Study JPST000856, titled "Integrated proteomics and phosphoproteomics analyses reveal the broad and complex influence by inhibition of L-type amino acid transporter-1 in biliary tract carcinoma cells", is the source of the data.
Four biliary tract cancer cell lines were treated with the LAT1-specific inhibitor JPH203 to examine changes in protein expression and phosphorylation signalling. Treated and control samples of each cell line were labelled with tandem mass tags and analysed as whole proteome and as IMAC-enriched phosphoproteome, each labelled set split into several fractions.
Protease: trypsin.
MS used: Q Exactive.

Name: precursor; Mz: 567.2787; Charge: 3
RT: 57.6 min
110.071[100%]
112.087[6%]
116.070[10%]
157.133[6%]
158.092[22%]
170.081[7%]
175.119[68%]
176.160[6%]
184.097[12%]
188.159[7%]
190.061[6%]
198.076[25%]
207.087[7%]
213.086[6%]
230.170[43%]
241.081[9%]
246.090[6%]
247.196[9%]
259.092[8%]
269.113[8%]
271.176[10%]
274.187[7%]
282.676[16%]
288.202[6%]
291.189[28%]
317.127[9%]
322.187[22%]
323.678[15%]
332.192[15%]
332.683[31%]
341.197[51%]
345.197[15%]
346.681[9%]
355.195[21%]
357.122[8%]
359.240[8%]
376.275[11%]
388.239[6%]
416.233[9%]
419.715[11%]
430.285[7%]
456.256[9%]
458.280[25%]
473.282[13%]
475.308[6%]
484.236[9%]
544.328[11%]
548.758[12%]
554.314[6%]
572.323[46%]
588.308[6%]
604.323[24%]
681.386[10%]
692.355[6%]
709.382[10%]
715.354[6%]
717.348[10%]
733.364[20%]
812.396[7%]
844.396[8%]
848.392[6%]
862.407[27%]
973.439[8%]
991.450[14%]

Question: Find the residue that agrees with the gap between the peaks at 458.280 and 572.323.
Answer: gap=114.043; residue=asparagine (N); residue mass=114.043

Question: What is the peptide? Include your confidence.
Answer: [TMT6plex]-K[Succinyl]NHEEEMNALR (0.90)

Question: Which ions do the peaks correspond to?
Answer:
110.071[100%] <Imm-H>
112.087[6%] <Imm-R-NH3>
116.070[10%] <?>
157.133[6%] <?>
158.092[22%] <y1-NH3>
170.081[7%] <?>
175.119[68%] <y1>
176.160[6%] <?>
184.097[12%] <?>
188.159[7%] <?>
190.061[6%] <?>
198.076[25%] <?>
207.087[7%] <?>
213.086[6%] <?>
230.170[43%] <intact tag>
241.081[9%] <EE-H2O internal>
246.090[6%] <MN internal>
247.196[9%] <?>
259.092[8%] <EE internal>
269.113[8%] <?>
271.176[10%] <y2-NH3>
274.187[7%] <?>
282.676[16%] <?>
288.202[6%] <y2>
291.189[28%] <?>
317.127[9%] <MNA internal>
322.187[22%] <?>
323.678[15%] <?>
332.192[15%] <?>
332.683[31%] <?>
341.197[51%] <?>
345.197[15%] <?>
346.681[9%] <b3-NH3++>
355.195[21%] <b3++>
357.122[8%] <?>
359.240[8%] <y3>
376.275[11%] <?>
388.239[6%] <?>
416.233[9%] <?>
419.715[11%] <b4++>
430.285[7%] <a1>
456.256[9%] <y4-NH3>
458.280[25%] <b1>
473.282[13%] <y4>
475.308[6%] <?>
484.236[9%] <b5++>
544.328[11%] <a2>
548.758[12%] <b6++>
554.314[6%] <b2-H2O>
572.323[46%] <b2>
588.308[6%] <?>
604.323[24%] <y5>
681.386[10%] <a3>
692.355[6%] <b3-NH3>
709.382[10%] <b3>
715.354[6%] <y6-H2O>
717.348[10%] <?>
733.364[20%] <y6>
812.396[7%] <?>
844.396[8%] <y7-H2O>
848.392[6%] <?>
862.407[27%] <y7>
973.439[8%] <y8-H2O>
991.450[14%] <y8>

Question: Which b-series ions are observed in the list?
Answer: b1, b2, b3, b4, b5 and b6.

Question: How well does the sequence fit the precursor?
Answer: Calculated m/z 567.2806 implies an error of -3.3 ppm.

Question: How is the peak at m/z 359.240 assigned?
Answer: Assignment for m/z 359.240: y3, i.e. the last 3 residues (ALR), charge 1+.